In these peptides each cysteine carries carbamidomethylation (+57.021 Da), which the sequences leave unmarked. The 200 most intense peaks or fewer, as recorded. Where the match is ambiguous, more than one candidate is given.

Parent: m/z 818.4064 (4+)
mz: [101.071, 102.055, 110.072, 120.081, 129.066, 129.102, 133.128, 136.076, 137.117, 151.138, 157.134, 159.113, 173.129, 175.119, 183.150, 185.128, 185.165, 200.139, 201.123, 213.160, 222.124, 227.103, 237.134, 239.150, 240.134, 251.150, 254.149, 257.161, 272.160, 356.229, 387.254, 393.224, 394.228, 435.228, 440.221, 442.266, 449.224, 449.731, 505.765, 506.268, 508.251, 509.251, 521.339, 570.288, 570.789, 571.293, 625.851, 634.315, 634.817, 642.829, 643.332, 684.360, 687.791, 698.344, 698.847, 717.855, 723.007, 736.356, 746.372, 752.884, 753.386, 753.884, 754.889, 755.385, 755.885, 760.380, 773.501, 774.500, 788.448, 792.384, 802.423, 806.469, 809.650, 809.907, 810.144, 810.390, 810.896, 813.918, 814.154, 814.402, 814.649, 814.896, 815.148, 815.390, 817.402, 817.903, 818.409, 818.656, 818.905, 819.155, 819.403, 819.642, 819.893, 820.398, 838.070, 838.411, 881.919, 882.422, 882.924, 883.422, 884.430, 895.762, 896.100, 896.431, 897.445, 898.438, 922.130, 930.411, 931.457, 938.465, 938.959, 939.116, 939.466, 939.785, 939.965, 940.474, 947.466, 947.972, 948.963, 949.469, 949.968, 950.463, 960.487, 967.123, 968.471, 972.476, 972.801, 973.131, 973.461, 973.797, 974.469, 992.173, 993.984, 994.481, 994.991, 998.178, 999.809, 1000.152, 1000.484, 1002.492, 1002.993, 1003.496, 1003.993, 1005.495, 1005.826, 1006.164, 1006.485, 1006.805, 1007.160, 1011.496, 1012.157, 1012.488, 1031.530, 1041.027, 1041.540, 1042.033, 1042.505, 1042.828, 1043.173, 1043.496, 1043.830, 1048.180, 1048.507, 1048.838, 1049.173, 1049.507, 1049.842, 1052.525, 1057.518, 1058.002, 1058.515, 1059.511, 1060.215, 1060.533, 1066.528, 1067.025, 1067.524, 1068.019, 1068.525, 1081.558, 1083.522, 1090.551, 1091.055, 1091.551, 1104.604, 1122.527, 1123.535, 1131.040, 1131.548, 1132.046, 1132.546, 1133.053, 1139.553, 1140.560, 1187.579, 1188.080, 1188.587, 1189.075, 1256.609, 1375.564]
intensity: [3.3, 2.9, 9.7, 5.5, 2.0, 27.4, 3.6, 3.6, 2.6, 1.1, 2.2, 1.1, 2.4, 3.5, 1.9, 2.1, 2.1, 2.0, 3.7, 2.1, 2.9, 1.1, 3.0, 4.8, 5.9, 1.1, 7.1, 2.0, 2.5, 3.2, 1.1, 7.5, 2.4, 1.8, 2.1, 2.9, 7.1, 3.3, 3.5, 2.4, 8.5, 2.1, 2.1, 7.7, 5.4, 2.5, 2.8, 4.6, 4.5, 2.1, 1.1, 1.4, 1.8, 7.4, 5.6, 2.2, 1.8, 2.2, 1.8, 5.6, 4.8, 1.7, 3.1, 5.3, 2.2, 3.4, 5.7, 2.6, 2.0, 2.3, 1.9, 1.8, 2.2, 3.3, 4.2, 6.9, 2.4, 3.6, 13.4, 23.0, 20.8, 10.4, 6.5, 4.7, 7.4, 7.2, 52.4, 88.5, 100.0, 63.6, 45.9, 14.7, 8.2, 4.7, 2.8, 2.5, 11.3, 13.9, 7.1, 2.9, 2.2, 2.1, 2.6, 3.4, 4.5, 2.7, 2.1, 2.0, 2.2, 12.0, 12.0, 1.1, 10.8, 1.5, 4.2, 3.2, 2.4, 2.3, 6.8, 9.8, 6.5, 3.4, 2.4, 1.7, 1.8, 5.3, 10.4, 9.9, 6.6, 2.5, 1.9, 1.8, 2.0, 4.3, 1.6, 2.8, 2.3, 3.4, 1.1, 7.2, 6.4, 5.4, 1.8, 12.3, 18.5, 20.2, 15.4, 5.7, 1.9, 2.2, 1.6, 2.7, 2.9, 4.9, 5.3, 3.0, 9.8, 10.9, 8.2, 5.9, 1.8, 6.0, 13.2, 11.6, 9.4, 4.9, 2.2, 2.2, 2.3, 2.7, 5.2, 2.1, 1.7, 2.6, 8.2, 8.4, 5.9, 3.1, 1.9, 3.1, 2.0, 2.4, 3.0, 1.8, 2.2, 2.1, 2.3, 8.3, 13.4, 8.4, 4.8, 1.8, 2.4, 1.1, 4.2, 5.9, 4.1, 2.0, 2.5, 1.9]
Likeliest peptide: KQVTESSHLEQQLEEANAVRQELDDAFR (99%)
PTMs: none | Formula: C137H220N42O51 | Theoretical neutral mass: 3269.5913 Da | Mass error: +1.6 ppm | Explained intensity: 65% | Species: Homo sapiens | Observed mass: 3269.596 Da
Fragment matches: immonium Q 101.071 | immonium E 102.055 | immonium H 110.072 | b(2)-H2O 2+ 120.081 | int. VT-CO 173.129 | y(1) 175.119 | int. VT 201.123 | b(2)-H2O 239.150 | b(2)-NH3 240.134 | int. HL 251.150 | b(2) 257.161 | b(3) 356.229 | y(3) 393.224 | y(3) M+1 394.228 | b(8)-H2O 2+ 440.221 | b(8) 2+ 449.224 | b(9) 2+ 505.765 | b(9) 2+ M+1 506.268 | y(4) 508.251 | y(4) M+1 509.251 | b(10) 2+ 570.288 | b(10) 2+ M+1 570.789 | b(10) 2+ M+2 571.293 | b(11) 2+ 634.315 | b(11) 2+ M+1 634.817 | b(12) 2+ 698.344 | b(12) 2+ M+1 698.847 | y(6) 736.356 | b(13)-NH3 2+ 746.372 | y(13) 2+ 752.884 | y(13) 2+ M+1 753.386 | y(13) 2+ M+2 753.884 | b(13) 2+ 754.889 | b(13) 2+ M+1 755.385 | b(13) 2+ M+2 755.885 | b(7) 760.380 | b(14)-H2O 2+ 810.390 | b(14)-H2O 2+ M+1 810.896 | p-H2O 4+ 813.918 | p-NH3 4+ 814.154 | p-NH3 4+ M+1 814.402 | p-NH3 4+ M+2 814.649 | p-NH3 4+ M+3 814.896 | p 4+ 818.409 | p 4+ M+1 818.656 | p 4+ M+2 818.905 | p 4+ M+3 819.155 | y(15) 2+ 881.919 | y(15) 2+ M+1 882.422 | y(15) 2+ M+2 882.924 | y(15) 2+ M+3 883.422 | y(23) 3+ 895.762 | y(23) 3+ M+1 896.100 | y(23) 3+ M+2 896.431 | b(8) 897.445 | y(16) 2+ 938.465 | y(16) 2+ M+1 938.959 | y(16) 2+ M+2 939.466 | y(16) 2+ M+3 939.965 | y(25) 3+ 972.476 | y(17)-NH3 2+ 993.984 | y(17)-NH3 2+ M+1 994.481 | y(17)-NH3 2+ M+2 994.991 | y(17) 2+ 1002.492 | y(17) 2+ M+1 1002.993 | y(17) 2+ M+2 1003.496 | y(17) 2+ M+3 1003.993 | y(26) 3+ 1005.495 | y(26) 3+ M+1 1005.826 | y(26) 3+ M+2 1006.164 | y(27) 3+ 1048.180 | y(27) 3+ M+1 1048.507 | y(27) 3+ M+2 1048.838 | y(27) 3+ M+3 1049.173 | b(19)-H2O 2+ 1052.525 | y(18)-H2O 2+ 1057.518 | y(18)-NH3 2+ 1058.002 | y(18) 2+ 1066.528 | y(18) 2+ M+1 1067.025 | y(18) 2+ M+2 1067.524 | y(18) 2+ M+3 1068.019 | b(10)-NH3 1122.527 | b(10)-NH3 M+1 1123.535 | y(19) 2+ 1131.040 | y(9)-H2O 1131.548 | y(9)-H2O M+1 1132.546 | b(10) 1139.553 | b(10) M+1 1140.560 | y(20) 2+ 1187.579 | y(20) 2+ M+1 1188.080 | y(20) 2+ M+2 1188.587

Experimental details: The sample was obtained from Homo sapiens. Sample details: extract: whole proteome; method: triplex SILAC (light/medium/heavy), basic reversed-phase fractionation, Q Exactive; silac mix: light DMSO, medium lenalidomide 1 uM, heavy lenalidomide 10 uM; fraction: 02. The digest was prepared with trypsin. MS/MS fragmentation: HCD.